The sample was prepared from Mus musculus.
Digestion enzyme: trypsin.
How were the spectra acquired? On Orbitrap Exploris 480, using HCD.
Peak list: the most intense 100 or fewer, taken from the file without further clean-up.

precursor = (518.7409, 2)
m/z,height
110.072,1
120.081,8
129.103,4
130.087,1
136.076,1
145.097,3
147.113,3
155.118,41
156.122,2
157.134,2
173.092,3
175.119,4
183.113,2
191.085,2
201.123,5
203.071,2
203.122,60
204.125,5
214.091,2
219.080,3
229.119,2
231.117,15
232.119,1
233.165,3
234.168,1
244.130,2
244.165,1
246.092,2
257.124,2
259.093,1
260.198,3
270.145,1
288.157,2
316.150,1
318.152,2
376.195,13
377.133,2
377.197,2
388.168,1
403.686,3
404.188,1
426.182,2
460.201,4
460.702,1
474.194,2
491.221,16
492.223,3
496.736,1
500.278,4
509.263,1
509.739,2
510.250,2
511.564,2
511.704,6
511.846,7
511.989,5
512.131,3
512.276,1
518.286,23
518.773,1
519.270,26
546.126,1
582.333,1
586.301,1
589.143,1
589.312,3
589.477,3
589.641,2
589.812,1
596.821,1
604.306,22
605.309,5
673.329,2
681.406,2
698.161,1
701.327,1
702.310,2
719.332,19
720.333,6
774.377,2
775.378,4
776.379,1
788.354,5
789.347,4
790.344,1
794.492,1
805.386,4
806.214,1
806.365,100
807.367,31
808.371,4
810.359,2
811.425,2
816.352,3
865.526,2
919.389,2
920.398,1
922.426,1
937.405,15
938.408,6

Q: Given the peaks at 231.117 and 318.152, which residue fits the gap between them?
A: Taking the difference yields 87.035, in agreement with serine (S), residue mass 87.032.

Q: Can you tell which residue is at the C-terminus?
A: Arginine, symbol R.

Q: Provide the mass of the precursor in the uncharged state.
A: Subtract 1.00728 from the m/z and multiply the result by 2: 1035.467 Da.

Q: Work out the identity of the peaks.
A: 175.119 y1 | 191.085 int MS-CO | 201.123 int N(+0.98)L-CO | 203.122 a2 | 204.125 a2 isotope | 219.080 int MS | 229.119 int N(+0.98)L | 231.117 b2 | 232.119 b2 isotope | 316.150 int SN(+0.98)L | 318.152 b3 | 376.195 y3 | 377.197 y3 isotope | 403.686 y7++ | 404.188 y7++ isotope | 460.201 y8-H2O++ | 460.702 y8-H2O++ isotope | 474.194 y4-NH3 | 491.221 y4 | 492.223 y4 isotope | 509.739 precursor-H2O++ | 604.306 y5 | 605.309 y5 isotope | 701.327 y6-H2O | 702.310 y6-NH3 | 719.332 y6 | 720.333 y6 isotope | 788.354 y7-H2O | 806.365 y7 | 807.367 y7 isotope | 808.371 y7 2nd isotope | 919.389 y8-H2O | 920.398 y8-H2O isotope | 937.405 y8 | 938.408 y8 isotope

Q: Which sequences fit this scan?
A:
1. VMSN(+0.98)LDSNR (prob. 99%)

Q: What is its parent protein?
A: Protein S100-A4 (S100a4, P07091), residues 58 to 66.